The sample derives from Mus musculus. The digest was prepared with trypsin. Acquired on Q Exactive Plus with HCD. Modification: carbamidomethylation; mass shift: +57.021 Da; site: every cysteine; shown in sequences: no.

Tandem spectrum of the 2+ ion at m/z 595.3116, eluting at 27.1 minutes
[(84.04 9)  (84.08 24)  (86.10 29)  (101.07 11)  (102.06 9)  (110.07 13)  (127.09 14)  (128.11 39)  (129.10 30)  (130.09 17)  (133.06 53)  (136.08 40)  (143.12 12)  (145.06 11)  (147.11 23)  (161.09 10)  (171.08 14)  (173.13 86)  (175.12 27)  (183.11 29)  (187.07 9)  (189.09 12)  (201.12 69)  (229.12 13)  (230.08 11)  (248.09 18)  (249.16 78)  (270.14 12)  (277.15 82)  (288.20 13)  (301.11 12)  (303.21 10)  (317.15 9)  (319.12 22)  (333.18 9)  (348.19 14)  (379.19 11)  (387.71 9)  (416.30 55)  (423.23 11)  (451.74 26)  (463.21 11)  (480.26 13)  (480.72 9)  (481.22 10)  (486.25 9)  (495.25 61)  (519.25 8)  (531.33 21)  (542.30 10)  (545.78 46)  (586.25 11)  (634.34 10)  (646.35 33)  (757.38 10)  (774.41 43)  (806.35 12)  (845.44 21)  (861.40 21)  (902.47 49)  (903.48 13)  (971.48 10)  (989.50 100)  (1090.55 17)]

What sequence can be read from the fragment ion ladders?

Precursor m/z = 595.3116, charge = 2+, neutral mass = 1188.609 Da.

The y series is read from the C-terminus and starts from water plus a proton (19.018):
y1 147.11: +128.09 = K
y2 303.21: +156.10 = R
y3 416.30: +113.09 = L/I
y4 531.33: +115.03 = D
y5 646.35: +115.02 = D
y6 774.41: +128.06 = Q
y7 845.44: +71.03 = A
y8 902.47: +57.03 = G
y9 989.50: +87.03 = S
y10 1090.55: +101.05 = T
The last y ion falls 99.07 short of MH+, which corresponds to V

Sequence matched: VTSGAQDDLRK (theoretical mass 1188.610 Da). The masses do not tell L from I, so that choice is not read from the ladders.

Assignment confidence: 99%
Peak annotations: Imm-Q-NH3 at 84.04, Imm-K-NH3 at 84.08, Imm-L/I at 86.10, Imm-Q at 101.07, y1-H2O at 129.10, y1-NH3 at 130.09, internal-SG at 145.06, y1 at 147.11, internal-TS-CO at 161.09, internal-TS-H2O at 171.08, a2 at 173.13, b2-H2O at 183.11, internal-TS at 189.09, b2 at 201.12, internal-DL at 229.12, b3-H2O at 270.14, y2 at 303.21, internal-TSGA at 317.15, y6-NH3++ at 379.19, y6++ at 387.71, y3 at 416.30, y7++ at 423.23, y8++ at 451.74, y9-H2O++ at 486.25, y9++ at 495.25, y4 at 531.33, y10++ at 545.78, y5 at 646.35, y6-NH3 at 757.38, y6 at 774.41, y7 at 845.44, y8 at 902.47, y9 at 989.50, y10 at 1090.55